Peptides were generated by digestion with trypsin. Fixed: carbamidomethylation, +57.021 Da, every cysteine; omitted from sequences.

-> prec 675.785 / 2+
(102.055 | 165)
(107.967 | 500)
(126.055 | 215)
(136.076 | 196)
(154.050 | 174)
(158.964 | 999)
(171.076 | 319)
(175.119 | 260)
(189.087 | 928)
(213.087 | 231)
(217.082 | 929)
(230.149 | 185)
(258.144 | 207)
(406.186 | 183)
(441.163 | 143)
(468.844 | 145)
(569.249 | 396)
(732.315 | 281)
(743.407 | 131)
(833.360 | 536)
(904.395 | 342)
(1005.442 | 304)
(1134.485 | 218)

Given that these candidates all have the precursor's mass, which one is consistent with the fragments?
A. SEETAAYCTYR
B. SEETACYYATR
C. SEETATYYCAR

The peptide is SEETATYYCAR (C). Looking at matched b and y ions, we get 6 for A, 6 for B and 9 for C.

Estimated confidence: almost certain
Annotated peaks: 102.055 is imm. E, 136.076 is imm. Y, 175.119 is y1, 189.087 is a2, 217.082 is b2, 406.186 is y3, 569.249 is y4, 732.315 is y5, 833.360 is y6, 904.395 is y7, 1005.442 is y8, 1134.485 is y9